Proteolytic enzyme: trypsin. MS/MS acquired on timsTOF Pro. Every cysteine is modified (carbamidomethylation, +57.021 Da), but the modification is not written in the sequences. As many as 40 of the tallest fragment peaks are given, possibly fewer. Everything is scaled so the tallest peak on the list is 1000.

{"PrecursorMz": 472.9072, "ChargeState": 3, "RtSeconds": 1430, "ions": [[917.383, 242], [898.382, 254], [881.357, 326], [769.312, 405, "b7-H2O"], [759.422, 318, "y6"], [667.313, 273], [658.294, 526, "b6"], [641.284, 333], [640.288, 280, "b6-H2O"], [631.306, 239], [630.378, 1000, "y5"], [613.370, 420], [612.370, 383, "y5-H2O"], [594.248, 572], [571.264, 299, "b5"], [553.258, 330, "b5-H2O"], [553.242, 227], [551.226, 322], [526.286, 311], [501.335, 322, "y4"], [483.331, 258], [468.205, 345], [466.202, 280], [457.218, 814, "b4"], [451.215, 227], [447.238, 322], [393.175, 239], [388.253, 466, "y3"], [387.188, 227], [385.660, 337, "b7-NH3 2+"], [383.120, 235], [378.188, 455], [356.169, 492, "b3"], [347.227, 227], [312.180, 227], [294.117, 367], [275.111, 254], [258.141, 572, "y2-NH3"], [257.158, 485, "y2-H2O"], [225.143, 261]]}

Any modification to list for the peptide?
No.

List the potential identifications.
FAHTNSEELLQK
Estimated confidence: 99%